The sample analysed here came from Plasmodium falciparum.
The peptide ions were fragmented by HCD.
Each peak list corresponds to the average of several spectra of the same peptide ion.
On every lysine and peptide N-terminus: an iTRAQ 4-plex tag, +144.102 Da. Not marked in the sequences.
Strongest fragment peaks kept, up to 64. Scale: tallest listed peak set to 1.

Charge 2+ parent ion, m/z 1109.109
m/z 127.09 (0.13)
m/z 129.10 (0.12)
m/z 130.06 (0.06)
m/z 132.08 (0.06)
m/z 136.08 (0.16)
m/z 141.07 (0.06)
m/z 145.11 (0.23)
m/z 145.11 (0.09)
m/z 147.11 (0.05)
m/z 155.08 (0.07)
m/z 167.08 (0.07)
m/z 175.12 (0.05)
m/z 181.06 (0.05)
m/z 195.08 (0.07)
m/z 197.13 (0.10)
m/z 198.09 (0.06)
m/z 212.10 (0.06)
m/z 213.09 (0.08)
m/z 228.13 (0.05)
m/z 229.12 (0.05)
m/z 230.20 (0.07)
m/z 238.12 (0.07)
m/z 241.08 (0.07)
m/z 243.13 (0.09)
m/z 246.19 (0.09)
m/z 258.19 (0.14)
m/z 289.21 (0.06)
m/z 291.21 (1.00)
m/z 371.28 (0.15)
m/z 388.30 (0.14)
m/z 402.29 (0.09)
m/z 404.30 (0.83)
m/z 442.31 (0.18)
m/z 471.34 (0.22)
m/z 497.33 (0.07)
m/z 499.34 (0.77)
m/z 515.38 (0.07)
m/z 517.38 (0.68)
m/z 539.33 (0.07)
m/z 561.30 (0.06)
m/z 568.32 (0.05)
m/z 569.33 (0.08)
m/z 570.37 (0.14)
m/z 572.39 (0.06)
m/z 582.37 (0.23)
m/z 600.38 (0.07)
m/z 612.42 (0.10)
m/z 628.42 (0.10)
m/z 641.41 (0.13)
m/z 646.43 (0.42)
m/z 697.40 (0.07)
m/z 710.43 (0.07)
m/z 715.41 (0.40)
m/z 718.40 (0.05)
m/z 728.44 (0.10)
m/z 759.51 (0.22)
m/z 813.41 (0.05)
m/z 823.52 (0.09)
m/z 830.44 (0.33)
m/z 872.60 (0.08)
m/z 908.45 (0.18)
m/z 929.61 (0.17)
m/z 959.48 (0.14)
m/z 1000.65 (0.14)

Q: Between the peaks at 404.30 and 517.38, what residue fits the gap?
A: Subtraction gives 113.08, which matches the residue mass of leucine or isoleucine (L/I) (113.08).

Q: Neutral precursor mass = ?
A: 2216.203 Da, obtained as 2 × (m/z − 1.00728).

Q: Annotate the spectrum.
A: 291.21 y1; 404.30 y2; 517.38 y3; 646.43 y4; 759.51 y5; 872.60 y6; 929.61 y7; 1000.65 y8; 258.19 b1; 371.28 b2; 499.34 b3; 600.38 b4; 715.41 b5; 830.44 b6; 959.48 b7; 628.42 y4-H2O; 582.37 b4-H2O; 697.40 b5-H2O; 813.41 b6-NH3; 230.20 a1; 471.34 a3; 572.39 a4; 243.13 internal-LE; 145.11 intact tag

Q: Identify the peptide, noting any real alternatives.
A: LLQTDDEEEAGLLELLK
Probability correct: 99%

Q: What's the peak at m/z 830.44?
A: m/z 830.44 is due to b6, that is, the first 6 residues (LLQTDD), charge 1+.

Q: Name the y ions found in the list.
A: y1, y2, y3, y4, y5, y6, y7 and y8.